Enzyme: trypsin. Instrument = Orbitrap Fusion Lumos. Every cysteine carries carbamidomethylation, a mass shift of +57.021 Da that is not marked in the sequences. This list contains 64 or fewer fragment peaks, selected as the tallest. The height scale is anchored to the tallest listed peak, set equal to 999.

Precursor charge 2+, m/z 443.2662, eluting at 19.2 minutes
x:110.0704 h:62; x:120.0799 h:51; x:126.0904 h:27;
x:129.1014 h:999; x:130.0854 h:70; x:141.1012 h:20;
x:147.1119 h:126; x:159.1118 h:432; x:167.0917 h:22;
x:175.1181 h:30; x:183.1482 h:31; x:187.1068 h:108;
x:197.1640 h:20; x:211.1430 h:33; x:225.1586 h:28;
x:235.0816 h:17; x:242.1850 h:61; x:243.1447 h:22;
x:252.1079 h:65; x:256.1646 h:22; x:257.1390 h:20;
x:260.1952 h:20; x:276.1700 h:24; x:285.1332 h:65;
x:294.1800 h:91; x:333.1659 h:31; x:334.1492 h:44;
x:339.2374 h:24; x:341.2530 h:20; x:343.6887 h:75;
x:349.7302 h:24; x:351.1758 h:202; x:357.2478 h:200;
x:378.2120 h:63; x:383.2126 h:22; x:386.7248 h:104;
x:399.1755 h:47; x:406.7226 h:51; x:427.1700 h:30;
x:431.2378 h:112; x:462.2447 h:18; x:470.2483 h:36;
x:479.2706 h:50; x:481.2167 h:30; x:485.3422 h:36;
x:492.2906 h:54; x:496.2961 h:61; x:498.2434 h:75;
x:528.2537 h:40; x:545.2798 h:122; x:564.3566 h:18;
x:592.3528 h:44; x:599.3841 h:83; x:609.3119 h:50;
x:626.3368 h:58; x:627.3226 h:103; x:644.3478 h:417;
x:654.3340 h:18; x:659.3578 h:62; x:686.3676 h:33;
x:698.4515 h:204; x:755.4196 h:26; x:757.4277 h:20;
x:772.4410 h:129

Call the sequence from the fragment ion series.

The uncharged mass of the precursor at m/z 443.2662 (2+) is 884.518 Da.

y ladder, starting at 19.018 for water plus a proton, read from the C-terminus:
y1 147.1119: +128.0941 = K
y2 294.1800: +147.0681 = F
y3 431.2378: +137.0578 = H
y4 545.2798: +114.0420 = N
y5 644.3478: +99.0680 = V
y6 772.4410: +128.0932 = K
Final y -> MH+: 113.08 = L/I

Series: b; read from: N-terminus; start: a proton (1.007):
b2 242.1850: +241.1777 = perhaps K + L/I (order unknown)
b3 341.2530: +99.0680 = V
b5 592.3528: +251.0998 = perhaps H + N (order unknown)
Going from the last b ion to the whole peptide (MH+ minus water): 275.16 = perhaps F + K (order unknown)

Calculated mass 884.523 Da; matched peptide LKVNHFK. The steps do not tell L from I, so the letters chosen there are not shown by the ladders.

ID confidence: confident
Fragment ions: 129.1014 = y1-H2O, 644.3478 = y5, 351.1758 = int(VNH), 772.4410 = y6, 147.1119 = y1, 545.2798 = y4, 431.2378 = y3, 386.7248 = y6²⁺, 627.3226 = y5-NH3, 294.1800 = y2, 498.2434 = int(VNHF), 130.0854 = y1-NH3, 378.2120 = y6-NH3²⁺, 110.0704 = imm H, 242.1850 = b2, 120.0799 = imm F, 479.2706 = int(KVNH), 399.1755 = int(NHF), 592.3528 = b5, 528.2537 = y4-NH3, 225.1586 = b2-NH3, 755.4196 = y6-NH3, 276.1700 = y2-H2O, 341.2530 = b3, 564.3566 = a5
Probable co-eluting peptide: SVVNKPIK [z=2] - 187.1068 = b2, 260.1952 = y2, 357.2478 = y3, 485.3422 = y4, 599.3841 = y5, 698.4515 = y6